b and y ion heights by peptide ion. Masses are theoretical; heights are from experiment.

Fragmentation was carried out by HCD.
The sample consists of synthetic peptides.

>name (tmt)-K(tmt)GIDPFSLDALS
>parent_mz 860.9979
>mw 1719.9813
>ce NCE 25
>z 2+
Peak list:
* (219.134) 1 y2
* (558.845) 5 b6^2+
* (587.428) 2 b1
* (602.361) 4 b7^2+
* (658.903) 12 b8^2+
* (716.416) 65 b9^2+
* (751.935) 95 b10^2+
* (757.534) 2 b3
* (808.477) 100 b11^2+
* (849.435) 17 y8
* (872.561) 29 b4
* (1116.682) 1 b6

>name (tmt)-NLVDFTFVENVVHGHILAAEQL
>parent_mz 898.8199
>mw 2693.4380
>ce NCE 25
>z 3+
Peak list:
* (260.160) 34 y2
* (389.203) 12 y3
* (460.240) 16 y4
* (531.277) 12 y5
* (644.361) 9 y6
* (671.393) 9 b4
* (872.467) 22 b13^2+
* (919.509) 12 b6
* (951.526) 12 y9
* (969.507) 50 b15^2+
* (1012.534) 12 y18^2+
* (1026.049) 50 b16^2+
* (1066.577) 12 b7
* (1082.591) 84 b17^2+
* (1088.585) 9 y10
* (1118.110) 72 b18^2+
* (1153.628) 62 b19^2+
* (1165.646) 6 b8
* (1218.150) 100 b20^2+
* (1294.688) 9 b9
* (1529.807) 6 y14

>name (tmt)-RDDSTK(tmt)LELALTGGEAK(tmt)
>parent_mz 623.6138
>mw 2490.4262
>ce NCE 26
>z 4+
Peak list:
* (308.666) 9 b3^2+
* (376.276) 30 y1
* (396.227) 13 y6^2+
* (447.313) 44 y2
* (452.769) 2 y7^2+
* (468.601) 10 b8^3+
* (506.296) 9 b9^3+
* (529.975) 28 b10^3+
* (567.670) 77 b11^3+
* (576.355) 12 y3
* (601.352) 100 b12^3+
* (620.359) 55 b13^3+
* (633.377) 29 y4
* (639.367) 34 b14^3+
* (682.381) 81 b15^3+
* (690.398) 49 y5
* (702.398) 3 b8^2+
* (706.060) 35 b16^3+
* (758.940) 9 b9^2+
* (791.446) 24 y6
* (794.459) 27 b10^2+
* (851.001) 41 b11^2+
* (901.525) 15 b12^2+
* (930.036) 5 b13^2+
* (938.561) 9 y14^2+
* (958.546) 9 b14^2+

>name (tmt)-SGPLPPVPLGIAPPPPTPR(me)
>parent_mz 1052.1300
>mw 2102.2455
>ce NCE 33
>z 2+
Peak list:
* (189.135) 2 y1
* (286.187) 3 y2
* (317.202) 11 b1
* (374.224) 13 b2
* (471.276) 5 b3
* (484.288) 2 y4
* (581.341) 4 y5
* (584.361) 100 b4
* (613.866) 1 y12^2+
* (678.393) 7 y6
* (681.413) 9 b5
* (760.453) 56 y15^2+
* (775.446) 35 y7
* (778.466) 1 b6
* (846.483) 11 y8
* (865.522) 1 y17^2+
* (877.534) 37 b7
* (894.033) 4 y18^2+
* (959.567) 2 y9
* (1016.589) 7 y10
* (1087.671) 4 b9
* (1129.673) 2 y11
* (1144.693) 3 b10
* (1226.726) 38 y12
* (1257.777) 7 b11
* (1325.794) 2 y13
* (1328.814) 20 b12
* (1422.847) 10 y14
* (1425.867) 2 b13
* (1519.900) 48 y15
* (1730.036) 3 y17
* (1787.058) 2 y18

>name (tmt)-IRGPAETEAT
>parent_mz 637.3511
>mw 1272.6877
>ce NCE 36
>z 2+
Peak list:
* (120.066) 15 y1
* (191.103) 8 y2
* (343.254) 3 b1
* (362.737) 4 b5^2+
* (427.258) 21 b6^2+
* (477.782) 16 b7^2+
* (499.355) 5 b2
* (542.303) 100 b8^2+
* (556.377) 1 b3
* (577.822) 38 b9^2+
* (724.467) 3 b5
* (853.509) 14 b6
* (931.448) 2 y9
* (954.557) 7 b7
* (1083.600) 19 b8
* (1154.637) 3 b9

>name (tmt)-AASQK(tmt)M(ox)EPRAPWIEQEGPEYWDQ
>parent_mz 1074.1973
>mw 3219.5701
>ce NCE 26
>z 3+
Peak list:
* (147.076) 60 y1
* (262.103) 60 y2
* (301.207) 8 b1
* (372.244) 8 b2
* (448.183) 48 y3
* (472.800) 8 b5^2+
* (546.318) 8 b6^2+
* (587.335) 8 b4
* (610.839) 68 b7^2+
* (611.246) 20 y4
* (737.416) 8 b9^2+
* (772.935) 16 b10^2+
* (837.341) 24 y6
* (894.363) 52 y7
* (914.501) 28 b12^2+
* (971.043) 44 b13^2+
* (1023.405) 12 y8
* (1035.564) 68 b14^2+
* (1099.593) 48 b15^2+
* (1164.115) 100 b16^2+
* (1192.625) 56 b17^2+
* (1280.507) 8 y10
* (1305.673) 52 b19^2+
* (1387.205) 76 b20^2+
* (1537.758) 20 b22^2+

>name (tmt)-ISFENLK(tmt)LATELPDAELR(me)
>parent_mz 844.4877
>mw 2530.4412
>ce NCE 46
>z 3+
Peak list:
* (189.135) 100 y1
* (302.219) 99 y2
* (343.254) 47 b1
* (414.235) 1 y7^2+
* (430.286) 37 b2
* (502.298) 71 y4
* (577.355) 14 b3
* (617.325) 4 y5
* (645.895) 25 b7^2+
* (702.437) 10 b8^2+
* (706.397) 21 b4
* (714.378) 10 y6
* (737.955) 8 b9^2+
* (788.479) 4 b10^2+
* (820.440) 28 b5
* (827.462) 9 y7
* (853.000) 7 b11^2+
* (909.542) 1 b12^2+
* (933.524) 12 b6
* (956.505) 3 y8
* (1015.582) 1 b14^2+
* (1057.552) 5 y9
* (1128.589) 7 y10
* (1241.674) 6 y11